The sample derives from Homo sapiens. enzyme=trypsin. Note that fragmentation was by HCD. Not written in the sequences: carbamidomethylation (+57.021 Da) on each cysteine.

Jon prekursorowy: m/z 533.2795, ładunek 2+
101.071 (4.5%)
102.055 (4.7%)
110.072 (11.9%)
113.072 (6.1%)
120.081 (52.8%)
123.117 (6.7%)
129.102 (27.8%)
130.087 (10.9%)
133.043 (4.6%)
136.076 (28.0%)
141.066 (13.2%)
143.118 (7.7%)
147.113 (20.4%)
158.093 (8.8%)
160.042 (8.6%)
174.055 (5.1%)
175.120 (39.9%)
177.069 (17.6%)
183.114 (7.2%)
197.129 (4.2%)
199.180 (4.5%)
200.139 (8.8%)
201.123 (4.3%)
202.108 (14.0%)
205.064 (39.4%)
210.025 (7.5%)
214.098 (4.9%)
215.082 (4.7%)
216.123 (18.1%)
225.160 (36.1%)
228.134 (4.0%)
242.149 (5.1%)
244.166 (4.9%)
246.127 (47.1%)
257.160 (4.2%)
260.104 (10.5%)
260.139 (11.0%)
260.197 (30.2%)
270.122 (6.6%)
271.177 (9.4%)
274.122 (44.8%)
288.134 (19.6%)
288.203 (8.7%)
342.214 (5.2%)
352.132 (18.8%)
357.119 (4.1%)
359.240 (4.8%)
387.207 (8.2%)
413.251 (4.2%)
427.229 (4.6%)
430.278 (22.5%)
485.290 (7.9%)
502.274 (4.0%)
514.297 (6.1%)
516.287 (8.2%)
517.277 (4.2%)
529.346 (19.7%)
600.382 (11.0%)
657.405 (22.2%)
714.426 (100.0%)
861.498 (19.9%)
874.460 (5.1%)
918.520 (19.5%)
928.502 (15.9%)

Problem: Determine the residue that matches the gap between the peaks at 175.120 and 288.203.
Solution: The gap comes to 113.083. The residue that fits is leucine or isoleucine (L/I), residue mass 113.084.

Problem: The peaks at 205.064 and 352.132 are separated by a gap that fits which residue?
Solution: Spacing 147.068 -> phenylalanine (F), residue mass 147.068.

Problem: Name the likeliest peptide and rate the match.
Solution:
1. M(ox)GFGGAVAALR | 99%

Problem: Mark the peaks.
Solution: 120.081 -> immonium F | 141.066 -> b2-CH4SO | 158.093 -> y1-NH3 | 175.120 -> y1 | 177.069 -> a2 | 205.064 -> b2 | 228.134 -> internal GAV | 242.149 -> internal AVA | 271.177 -> y2-NH3 | 288.134 -> b3-CH4SO | 288.203 -> y2 | 342.214 -> y3-NH3 | 352.132 -> b3 | 359.240 -> y3 | 413.251 -> y4-NH3 | 430.278 -> y4 | 529.346 -> y5 | 600.382 -> y6 | 657.405 -> y7 | 714.426 -> y8 | 861.498 -> y9 | 918.520 -> y10

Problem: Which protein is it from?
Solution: Cation channel sperm-associated protein 4 (CATSPER4, Q7RTX7), residues 29 to 39.

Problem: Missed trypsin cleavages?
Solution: No, none.

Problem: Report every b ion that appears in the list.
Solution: b2 and b3.

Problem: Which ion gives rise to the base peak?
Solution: The peak at m/z 714.426 comes from y8, that is, the last 8 residues (GGAVAALR), charge 1+.